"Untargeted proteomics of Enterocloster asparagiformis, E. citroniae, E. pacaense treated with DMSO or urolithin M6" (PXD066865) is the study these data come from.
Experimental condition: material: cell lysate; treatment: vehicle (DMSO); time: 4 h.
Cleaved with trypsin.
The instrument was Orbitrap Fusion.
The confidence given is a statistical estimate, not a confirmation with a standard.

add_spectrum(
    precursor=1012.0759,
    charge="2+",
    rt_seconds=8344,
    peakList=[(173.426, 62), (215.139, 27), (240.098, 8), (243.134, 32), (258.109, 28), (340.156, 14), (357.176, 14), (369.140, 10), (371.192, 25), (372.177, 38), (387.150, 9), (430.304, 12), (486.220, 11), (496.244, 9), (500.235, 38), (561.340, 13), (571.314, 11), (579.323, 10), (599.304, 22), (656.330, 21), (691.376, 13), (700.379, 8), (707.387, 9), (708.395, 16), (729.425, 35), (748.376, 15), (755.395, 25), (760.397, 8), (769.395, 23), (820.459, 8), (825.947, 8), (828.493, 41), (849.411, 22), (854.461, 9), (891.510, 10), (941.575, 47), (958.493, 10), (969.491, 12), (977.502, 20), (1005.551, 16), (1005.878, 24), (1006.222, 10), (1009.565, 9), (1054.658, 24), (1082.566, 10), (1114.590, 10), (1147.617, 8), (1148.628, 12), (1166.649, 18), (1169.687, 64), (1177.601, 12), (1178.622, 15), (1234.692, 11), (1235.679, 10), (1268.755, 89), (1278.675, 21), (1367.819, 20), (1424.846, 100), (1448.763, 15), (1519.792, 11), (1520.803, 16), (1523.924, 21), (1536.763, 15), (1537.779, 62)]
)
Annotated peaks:
430.304  y4
729.425  y7 +NNA
828.493  y8 +V
941.575  y9 +L
1054.658  y10 +I
1169.687  y11 +D
1268.755  y12 +V
1367.819  y13 +V
1424.846  y14 +G
1523.924  y15 +V
243.134  b2 +IE
371.192  b3 +Q
500.235  b4 +E
599.304  b5 +V
656.330  b6 +G
755.395  b7 +V
854.461  b8 +V
969.491  b9 +D
1082.566  b10 +I
1178.622  b11-NH3
215.139  a2
240.098  int. EQ-H2O
258.109  int. EQ
357.176  int. QEV
369.140  int. EQE-H2O
387.150  int. EQE
486.220  int. EQEV
Peptide candidates:
- IEQEVGVVDILVNNAGIIK: 0.99
Calculated mass: 2022.1361 Da | Mass error: +0.6 ppm | Cleavages seen: 12 of 18 | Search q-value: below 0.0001 | Source protein: Oxidoreductase, short chain dehydrogenase/reductase family protein (CLOSTASPAR_04410, C0D564) | Protein positions: 83-101 | Protein's organism: [Clostridium] asparagiforme | Observed mass: 2022.137 Da
Further peaks fit a co-eluting peptide: SLGSNNKTNVVLATLAGLTSLKTPEEFAR, 3+, precursor 1011.22. Ions: y7 849.411, y8 977.502, b11 1114.590, y11 1278.675